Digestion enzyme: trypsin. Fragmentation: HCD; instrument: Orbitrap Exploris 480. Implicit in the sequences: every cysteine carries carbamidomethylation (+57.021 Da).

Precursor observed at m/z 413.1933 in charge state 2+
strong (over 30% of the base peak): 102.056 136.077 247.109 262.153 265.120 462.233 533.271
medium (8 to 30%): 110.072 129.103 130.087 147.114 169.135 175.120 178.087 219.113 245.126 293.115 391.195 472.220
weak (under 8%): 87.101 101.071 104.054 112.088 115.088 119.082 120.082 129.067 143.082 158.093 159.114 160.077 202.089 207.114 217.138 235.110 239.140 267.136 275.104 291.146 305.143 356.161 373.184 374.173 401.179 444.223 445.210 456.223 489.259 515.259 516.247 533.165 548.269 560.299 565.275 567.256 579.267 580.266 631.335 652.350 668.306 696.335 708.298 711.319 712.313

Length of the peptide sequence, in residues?
It has 7 residues.

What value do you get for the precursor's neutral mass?
824.372 Da [(m/z − 1.00728) × 2].

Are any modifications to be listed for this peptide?
Yes, this peptide has acetylation on the N-terminus.

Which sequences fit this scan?
* (ac)-SYAAESR, strong, 90%

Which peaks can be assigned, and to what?
y5 (533.271); a2 (265.120); Y immonium (136.077); y2 (262.153); y4 (462.233); a1 (102.056); y1 (175.120); y2-NH3 (245.126); b2 (293.115); y3 (391.195); b2-H2O (275.104); y6 (696.335); y1-NH3 (158.093); AA internal (143.082); YA-CO internal (207.114); AA-CO internal (115.088); y3-H2O (373.184); YA internal (235.110); y4-H2O (444.223); R-NH3 immonium (112.088); y5-H2O (515.259); y5-NH3 (516.247); y3-NH3 (374.173); y4-NH3 (445.210); y5++ (267.136)